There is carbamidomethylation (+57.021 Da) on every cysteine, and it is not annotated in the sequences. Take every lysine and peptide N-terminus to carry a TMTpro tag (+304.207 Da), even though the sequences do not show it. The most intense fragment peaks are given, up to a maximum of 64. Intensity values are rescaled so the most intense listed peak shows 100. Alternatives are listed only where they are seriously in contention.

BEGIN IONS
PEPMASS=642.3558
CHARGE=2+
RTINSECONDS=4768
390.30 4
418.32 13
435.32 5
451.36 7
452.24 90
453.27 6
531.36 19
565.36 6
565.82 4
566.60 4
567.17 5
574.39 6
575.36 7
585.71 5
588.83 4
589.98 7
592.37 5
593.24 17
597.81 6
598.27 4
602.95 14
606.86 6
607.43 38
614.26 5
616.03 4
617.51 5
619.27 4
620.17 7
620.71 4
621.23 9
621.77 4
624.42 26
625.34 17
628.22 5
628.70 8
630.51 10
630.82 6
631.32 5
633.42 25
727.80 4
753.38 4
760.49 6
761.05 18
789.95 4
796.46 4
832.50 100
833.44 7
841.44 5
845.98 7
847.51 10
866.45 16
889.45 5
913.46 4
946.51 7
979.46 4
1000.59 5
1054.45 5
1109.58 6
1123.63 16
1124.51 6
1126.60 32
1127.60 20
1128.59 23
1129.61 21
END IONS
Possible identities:
1. LLWDGGYR 99%
Modified residues: only the fixed ones
Monoisotopic mass: 1282.6995 Da
Explained intensity: 40%
Cleavages seen: 7 of 7
Residues the ladder does not order: none
Annotated peaks: y4 452.24; y5 +D 567.17; y6 +W 753.38; y7 +L 866.45; b1 +L 418.32; b2 +L 531.36; b4 +WD 832.50; b5 +G 889.45; b6 +G 946.51; b7 +Y 1109.58; a1 390.30; prec-H2O++ 633.42; y4 isotope 453.27; b4 isotope 833.44

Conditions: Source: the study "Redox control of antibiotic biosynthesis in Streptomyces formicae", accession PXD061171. Sampled organism(s): Streptomyces formicae. Experimental condition: material: whole-cell biomass; medium: SFM agar; time: 5 days growth. Proteins were proteolysed with trypsin. For these measurements the instrument was Orbitrap Eclipse and fragmentation was done by CID. Fragment masses are of low resolution, good to about 0.5 m/z.